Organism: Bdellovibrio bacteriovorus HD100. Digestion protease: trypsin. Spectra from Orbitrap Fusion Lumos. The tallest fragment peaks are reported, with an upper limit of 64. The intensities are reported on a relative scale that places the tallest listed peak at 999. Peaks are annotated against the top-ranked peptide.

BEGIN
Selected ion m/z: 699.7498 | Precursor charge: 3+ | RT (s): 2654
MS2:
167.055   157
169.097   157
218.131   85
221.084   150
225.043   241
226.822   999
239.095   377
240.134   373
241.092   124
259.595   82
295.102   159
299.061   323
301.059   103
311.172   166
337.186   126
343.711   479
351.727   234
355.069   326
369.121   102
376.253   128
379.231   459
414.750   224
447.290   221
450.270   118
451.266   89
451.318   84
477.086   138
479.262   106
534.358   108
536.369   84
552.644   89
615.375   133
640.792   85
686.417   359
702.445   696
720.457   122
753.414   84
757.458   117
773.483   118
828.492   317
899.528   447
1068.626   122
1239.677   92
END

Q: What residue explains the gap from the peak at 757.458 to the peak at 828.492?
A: Between the peaks lies a gap of 71.034, matching alanine (A), for which the residue mass is 71.037.

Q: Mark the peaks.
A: y(1) (451.32); y(4) (720.46); b(1) (376.25); b(2) (447.29); b(4) (615.38); b(5) (686.42); b(6) (757.46); b(7) (828.49); b(8) (899.53); y(2)-H2O (534.36); y(4)-H2O (702.45); y(4)-H2O^2 (351.73); y(5)-H2O (773.48); internal-APA (240.13); internal-APAA (311.17); internal-APAP (337.19); internal-PAPAAA (479.26)

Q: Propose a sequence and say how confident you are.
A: (tmtpro)-AAPAAAAAPAPAAAPATK(tmtpro)
Estimated confidence: firm, 99%